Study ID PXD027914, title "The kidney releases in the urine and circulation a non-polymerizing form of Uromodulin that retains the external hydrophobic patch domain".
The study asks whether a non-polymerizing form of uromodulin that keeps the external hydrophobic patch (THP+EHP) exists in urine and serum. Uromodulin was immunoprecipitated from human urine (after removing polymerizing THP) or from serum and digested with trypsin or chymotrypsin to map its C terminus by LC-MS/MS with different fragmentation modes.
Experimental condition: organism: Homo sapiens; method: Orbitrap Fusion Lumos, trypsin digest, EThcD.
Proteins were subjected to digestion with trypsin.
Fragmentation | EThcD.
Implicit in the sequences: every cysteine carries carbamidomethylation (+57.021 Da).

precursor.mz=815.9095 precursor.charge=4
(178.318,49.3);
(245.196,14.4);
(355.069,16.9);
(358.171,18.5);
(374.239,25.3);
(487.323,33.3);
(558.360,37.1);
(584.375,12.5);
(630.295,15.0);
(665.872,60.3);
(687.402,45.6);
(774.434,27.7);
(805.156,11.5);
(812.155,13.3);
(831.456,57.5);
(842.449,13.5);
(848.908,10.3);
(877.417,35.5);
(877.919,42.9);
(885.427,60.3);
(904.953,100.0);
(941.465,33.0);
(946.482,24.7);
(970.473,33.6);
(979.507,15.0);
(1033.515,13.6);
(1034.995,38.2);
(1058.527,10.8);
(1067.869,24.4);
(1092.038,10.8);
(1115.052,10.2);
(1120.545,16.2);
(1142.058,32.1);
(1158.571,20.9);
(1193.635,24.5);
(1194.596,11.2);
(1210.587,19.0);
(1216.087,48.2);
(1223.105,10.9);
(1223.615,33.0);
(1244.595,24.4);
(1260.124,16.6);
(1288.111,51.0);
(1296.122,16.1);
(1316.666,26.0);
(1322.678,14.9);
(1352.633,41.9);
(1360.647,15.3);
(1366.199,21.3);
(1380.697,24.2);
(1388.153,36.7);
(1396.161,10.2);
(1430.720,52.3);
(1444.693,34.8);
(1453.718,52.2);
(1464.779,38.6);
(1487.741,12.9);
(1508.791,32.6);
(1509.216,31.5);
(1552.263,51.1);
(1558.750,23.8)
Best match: KVEIAESGDSSFIKGDQMELTHVLVENER
Reliability: 0.99
Chemical formula: C139H226N38O50S | Precursor mass error: +1.8 ppm | Explained intensity: 82% | Cleavages seen: 25 of 28 | Order taken from the database: F12-I13, D16-Q17, L20-T21
What each peak is: 245.20 c2, 374.24 c3, 487.32 c4, 558.36 c5, 630.30 z5, 687.40 c6, 774.43 c7, 831.46 c8, 842.45 z7, 848.91 z14 2+, 877.42 z15 2+, 877.92 z15 2+ isotope, 885.43 y15 2+, 904.95 c17 2+, 941.47 z16 2+, 946.48 c9, 970.47 c18 2+, 979.51 z8, 1033.52 c10, 1035.00 c19 2+, 1115.05 z19 2+, 1120.55 c11, 1142.06 c21 2+, 1158.57 z20 2+, 1193.64 z10, 1210.59 c22 2+, 1216.09 z21 2+, 1244.60 z22 2+, 1260.12 c23 2+, 1288.11 z23 2+, 1296.12 y23 2+, 1316.67 c24 2+, 1322.68 z11, 1352.63 z24 2+, 1360.65 y24 2+, 1366.20 c25 2+, 1380.70 c13, 1388.15 z25 2+, 1396.16 y25 2+, 1430.72 c26 2+, 1444.69 z26 2+, 1453.72 z12, 1487.74 c27 2+, 1508.79 c14, 1509.22 z27 2+, 1552.26 c28 2+, 1558.75 z28 2+